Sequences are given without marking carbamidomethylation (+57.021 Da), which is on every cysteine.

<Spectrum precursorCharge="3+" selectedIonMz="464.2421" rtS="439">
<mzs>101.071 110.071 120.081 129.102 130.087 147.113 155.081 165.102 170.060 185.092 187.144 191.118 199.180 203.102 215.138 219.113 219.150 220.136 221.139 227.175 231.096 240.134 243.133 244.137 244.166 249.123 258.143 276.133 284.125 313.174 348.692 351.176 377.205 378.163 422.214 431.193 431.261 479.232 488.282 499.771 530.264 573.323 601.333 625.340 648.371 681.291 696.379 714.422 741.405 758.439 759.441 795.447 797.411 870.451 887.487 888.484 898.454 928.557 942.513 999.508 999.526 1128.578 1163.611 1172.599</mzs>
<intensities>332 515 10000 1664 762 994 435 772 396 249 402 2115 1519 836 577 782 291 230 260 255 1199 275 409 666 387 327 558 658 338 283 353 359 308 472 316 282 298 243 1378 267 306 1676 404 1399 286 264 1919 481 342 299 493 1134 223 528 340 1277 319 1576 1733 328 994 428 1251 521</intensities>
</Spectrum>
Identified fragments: 101.071 (imm Q), 110.071 (imm H), 120.081 (imm F), 129.102 (y(1)-H2O), 130.087 (y(1)-NH3), 147.113 (y(1)), 191.118 (a(2)), 203.102 (int(TE-CO)), 219.113 (b(2)), 231.096 (int(TE)), 258.143 (y(2)-NH3), 313.174 (y(6)++), 348.692 (y(7)++), 351.176 (int(HGGV)), 378.163 (int(TEF)), 431.193 (b(4)-H2O), 431.261 (y(4)), 488.282 (y(5)), 625.340 (y(6)), 696.379 (y(7)), 795.447 (y(8)), 942.513 (y(9)), 1172.599 (y(11))
Sequence: FATEFVAHGGVQK - 99%
Modified residues: none
Molecular formula: C64H95N17O18
Share of listed intensity explained: 58%
Observed mass: 1389.704 Da
Residues whose order the peaks leave open: F1-A2, T3-E4, G10-Q12

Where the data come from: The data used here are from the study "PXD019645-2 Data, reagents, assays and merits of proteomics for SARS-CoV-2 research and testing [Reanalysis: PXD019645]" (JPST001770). Digestion was done with trypsin. Data acquired on Orbitrap Fusion Lumos.